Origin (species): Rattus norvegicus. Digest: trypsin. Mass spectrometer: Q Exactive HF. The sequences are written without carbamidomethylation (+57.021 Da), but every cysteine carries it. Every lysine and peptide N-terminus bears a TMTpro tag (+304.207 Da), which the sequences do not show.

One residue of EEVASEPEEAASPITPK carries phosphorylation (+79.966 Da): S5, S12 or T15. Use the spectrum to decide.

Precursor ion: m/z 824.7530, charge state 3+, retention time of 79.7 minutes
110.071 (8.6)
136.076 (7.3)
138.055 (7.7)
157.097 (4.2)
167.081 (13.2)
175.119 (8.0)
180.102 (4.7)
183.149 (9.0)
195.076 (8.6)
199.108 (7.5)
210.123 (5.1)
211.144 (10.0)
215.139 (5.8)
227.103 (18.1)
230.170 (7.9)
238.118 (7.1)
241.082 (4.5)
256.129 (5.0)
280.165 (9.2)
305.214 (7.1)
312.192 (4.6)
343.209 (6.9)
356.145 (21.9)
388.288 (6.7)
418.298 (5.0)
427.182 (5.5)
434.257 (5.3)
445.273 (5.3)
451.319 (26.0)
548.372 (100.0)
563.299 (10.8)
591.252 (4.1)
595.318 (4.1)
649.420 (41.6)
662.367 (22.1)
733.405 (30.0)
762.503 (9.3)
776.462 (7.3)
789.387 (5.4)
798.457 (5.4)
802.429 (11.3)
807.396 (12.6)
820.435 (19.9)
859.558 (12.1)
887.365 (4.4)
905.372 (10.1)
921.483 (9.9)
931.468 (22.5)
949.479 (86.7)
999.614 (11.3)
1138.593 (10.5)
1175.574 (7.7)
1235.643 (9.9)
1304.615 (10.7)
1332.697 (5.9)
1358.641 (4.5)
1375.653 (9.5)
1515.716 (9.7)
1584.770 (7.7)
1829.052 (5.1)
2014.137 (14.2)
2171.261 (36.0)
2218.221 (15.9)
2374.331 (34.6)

S12 carries the modification: EEVASEPEEAAS[Phospho]PITPK. A fit to y3 at 649.420, y4 at 762.503 and y5 at 859.558 is obtained with S12 and not with T15. Evidence: b5 at 820.435, b6 at 949.479 and b9 at 1304.615. Fits S12. Does not fit S5.

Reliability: very high, 99%
Peak identities: {"int. PI-CO": 183.149, "int. TP": 199.108, "int. PI": 211.144, "int. IT": 215.139, "int. EP": 227.103, "intact tag": 305.214, "int. PIT": 312.192, "int. EPE": 356.145, "int. PEEA": 427.182, "b1": 434.257, "y1": 451.319, "y2": 548.372, "b2": 563.299, "y3": 649.420, "b3": 662.367, "b4": 733.405, "y4": 762.503, "b5-H2O": 802.429, "b5": 820.435, "y5": 859.558, "a6": 921.483, "b6-H2O": 931.468, "b6": 949.479, "y7-H3PO4": 999.614, "b8": 1175.574, "b9": 1304.615, "b10": 1375.653, "b12-H3PO4": 1515.716}